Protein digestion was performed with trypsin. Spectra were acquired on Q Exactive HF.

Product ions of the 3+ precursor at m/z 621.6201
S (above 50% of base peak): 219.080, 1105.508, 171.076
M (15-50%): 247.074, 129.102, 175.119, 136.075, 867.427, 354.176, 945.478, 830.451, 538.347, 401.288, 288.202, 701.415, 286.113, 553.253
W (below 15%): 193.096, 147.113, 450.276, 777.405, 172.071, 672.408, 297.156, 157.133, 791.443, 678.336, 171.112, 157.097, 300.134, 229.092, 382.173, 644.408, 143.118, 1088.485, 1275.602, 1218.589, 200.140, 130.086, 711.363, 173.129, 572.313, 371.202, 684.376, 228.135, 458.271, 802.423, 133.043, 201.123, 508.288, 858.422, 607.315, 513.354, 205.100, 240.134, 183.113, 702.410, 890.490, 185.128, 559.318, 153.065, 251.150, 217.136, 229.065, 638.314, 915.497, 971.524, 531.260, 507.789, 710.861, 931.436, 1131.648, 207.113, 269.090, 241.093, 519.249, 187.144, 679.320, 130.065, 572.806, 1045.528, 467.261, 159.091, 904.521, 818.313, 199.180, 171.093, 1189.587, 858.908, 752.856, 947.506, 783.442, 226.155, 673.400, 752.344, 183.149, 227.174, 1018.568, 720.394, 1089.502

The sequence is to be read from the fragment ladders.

Precursor m/z 621.6201 at 3+ works out to 1861.838 Da neutral mass.

y ladder from the C-terminus, baseline water + proton = 19.018:
y1 175.119: +156.101 = R
y2 288.202: +113.083 = L/I
y3 401.288: +113.086 = L/I
y4 538.347: +137.059 = H
y5 701.415: +163.068 = Y
y6 830.451: +129.036 = E
y7 945.478: +115.027 = D
y8 1105.508: +160.030 = C(+57.02)
y9 1218.589: +113.081 = L/I
y10 1275.602: +57.013 = G
Last y -> MH+ (whole peptide): 587.24 = an unassigned stretch

Reading, N- to C-terminus: <587.24>GLC(+57.02)DEYHLLR (unresolved stretches are given as masses). Any L could be I.

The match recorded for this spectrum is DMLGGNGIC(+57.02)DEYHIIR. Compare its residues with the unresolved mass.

Gap 587.24 -> DMLGGN (587.237)
Its calculated mass is 1861.845 Da, and the precursor gives 1861.838.

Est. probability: 0.99
Peak identities: 219.080 a2; 1105.508 y8; 247.074 b2; 175.119 y1; 136.075 immonium Y; 945.478 y7; 830.451 y6; 538.347 y4; 401.288 y3; 288.202 y2; 701.415 y5; 286.113 int. GGNG; 553.253 y8^2+; 172.071 int. GN; 171.112 int. LG; 229.092 int. GGN; 143.118 int. LG-28; 1088.485 y8-17; 1275.602 y10; 1218.589 y9; 684.376 y5-17; 228.135 int. LGG; 133.043 immonium C(cam); 251.150 int. HI; 229.065 b2-18; 638.314 y10^2+; 199.180 int. II-28; 752.344 y13^2+; 227.174 int. II